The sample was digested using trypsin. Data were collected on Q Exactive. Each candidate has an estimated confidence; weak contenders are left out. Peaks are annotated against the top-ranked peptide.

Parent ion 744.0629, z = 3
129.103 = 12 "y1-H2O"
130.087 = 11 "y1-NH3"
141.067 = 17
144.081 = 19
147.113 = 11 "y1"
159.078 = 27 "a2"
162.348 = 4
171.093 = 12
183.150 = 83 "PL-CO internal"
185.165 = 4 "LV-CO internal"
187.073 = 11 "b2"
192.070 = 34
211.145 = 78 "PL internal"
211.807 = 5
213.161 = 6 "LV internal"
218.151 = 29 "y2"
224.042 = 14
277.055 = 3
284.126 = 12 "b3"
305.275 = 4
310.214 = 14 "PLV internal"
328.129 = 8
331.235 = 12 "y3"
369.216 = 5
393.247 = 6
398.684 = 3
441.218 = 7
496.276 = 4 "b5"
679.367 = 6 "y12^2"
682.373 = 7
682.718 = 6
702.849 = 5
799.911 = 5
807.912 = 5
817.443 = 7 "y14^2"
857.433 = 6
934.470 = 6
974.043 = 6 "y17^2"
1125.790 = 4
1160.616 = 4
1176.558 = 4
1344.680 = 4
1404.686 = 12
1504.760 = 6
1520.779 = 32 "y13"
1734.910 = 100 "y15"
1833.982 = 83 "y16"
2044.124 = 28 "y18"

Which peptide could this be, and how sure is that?
GEPLVTLYANRENVDEVIAK
Confidence: near certain
Other possibilities: n/a

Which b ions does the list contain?
b2, b3 and b5.